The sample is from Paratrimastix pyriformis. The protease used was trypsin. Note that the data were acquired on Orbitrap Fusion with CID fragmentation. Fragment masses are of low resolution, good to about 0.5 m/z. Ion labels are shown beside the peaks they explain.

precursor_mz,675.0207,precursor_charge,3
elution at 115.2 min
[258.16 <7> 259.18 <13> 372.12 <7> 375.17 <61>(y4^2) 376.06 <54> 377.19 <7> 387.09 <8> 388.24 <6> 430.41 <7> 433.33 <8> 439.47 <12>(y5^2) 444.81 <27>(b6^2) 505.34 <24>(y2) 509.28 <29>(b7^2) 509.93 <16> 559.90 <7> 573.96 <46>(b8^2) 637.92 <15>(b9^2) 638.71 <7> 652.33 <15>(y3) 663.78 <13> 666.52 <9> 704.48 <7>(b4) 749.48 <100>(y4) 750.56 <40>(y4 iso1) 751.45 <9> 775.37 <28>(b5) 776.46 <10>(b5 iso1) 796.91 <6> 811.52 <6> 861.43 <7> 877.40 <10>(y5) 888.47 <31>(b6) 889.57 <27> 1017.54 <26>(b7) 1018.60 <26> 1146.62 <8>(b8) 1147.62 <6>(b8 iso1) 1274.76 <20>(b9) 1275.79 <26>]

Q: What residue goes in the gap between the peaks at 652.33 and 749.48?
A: Subtraction gives 97.15, which matches the residue mass of proline (P) (97.05).

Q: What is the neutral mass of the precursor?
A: 2022.040 Da, from (m/z − 1.00728) × 3.

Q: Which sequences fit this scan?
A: [TMT6plex]-EVDMALEEQPFEK[TMT6plex] - 99%

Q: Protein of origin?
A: DUF4139 domain-containing protein (PAPYR_3063, A0ABQ8UQN0), residues 169 to 181.

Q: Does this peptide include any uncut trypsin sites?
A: No missed sites.

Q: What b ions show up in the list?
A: b4, b5, b6, b7, b8 and b9.